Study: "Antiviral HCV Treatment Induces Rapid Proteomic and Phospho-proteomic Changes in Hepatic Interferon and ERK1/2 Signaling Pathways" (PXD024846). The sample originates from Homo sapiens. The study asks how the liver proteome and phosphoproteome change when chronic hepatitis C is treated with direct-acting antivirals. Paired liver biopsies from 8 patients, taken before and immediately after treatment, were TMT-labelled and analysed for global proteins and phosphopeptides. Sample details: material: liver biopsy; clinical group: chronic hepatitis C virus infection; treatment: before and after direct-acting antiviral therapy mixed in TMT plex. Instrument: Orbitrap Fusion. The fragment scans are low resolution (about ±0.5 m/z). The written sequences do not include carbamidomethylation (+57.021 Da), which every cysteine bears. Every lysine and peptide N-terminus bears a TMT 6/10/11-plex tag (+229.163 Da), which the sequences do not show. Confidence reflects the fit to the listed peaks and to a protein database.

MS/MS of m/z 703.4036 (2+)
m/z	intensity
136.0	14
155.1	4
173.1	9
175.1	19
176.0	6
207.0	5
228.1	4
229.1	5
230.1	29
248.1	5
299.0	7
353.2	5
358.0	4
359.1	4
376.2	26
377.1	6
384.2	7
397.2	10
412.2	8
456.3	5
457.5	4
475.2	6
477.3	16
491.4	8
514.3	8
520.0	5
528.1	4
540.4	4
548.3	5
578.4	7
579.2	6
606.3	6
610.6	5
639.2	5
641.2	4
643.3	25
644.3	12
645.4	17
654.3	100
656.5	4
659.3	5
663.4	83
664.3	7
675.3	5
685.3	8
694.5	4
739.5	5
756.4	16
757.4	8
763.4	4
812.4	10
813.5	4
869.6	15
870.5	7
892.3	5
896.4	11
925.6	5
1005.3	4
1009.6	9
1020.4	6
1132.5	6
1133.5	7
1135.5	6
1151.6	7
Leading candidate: S[+79.9663]LGPVELLLR - 99%
Modifications: phosphorylation on S1
Elemental formula: C58[13C]4H110N14[15N]O19P
Error: -1.3 ppm
Bonds covered: 5 of 9
Protein: Serine/threonine-protein kinase N1 (PKN1, Q16512)
Residues: 69-78
Explained peaks: 654.3 is parent-H3PO4^2 | 643.3 is y5 | 175.1 is y1 | 644.3 is y5 iso1 | 896.4 is y8 | 397.2 is b1 | 1009.6 is y9 | 412.2 is b2-H3PO4 | 514.3 is y4 | 384.2 is y3-NH3 | 1133.5 is b9-H3PO4 | 1020.4 is b8-H3PO4 | 892.3 is b6 | 694.5 is parent-H2O^2 | 763.4 is b5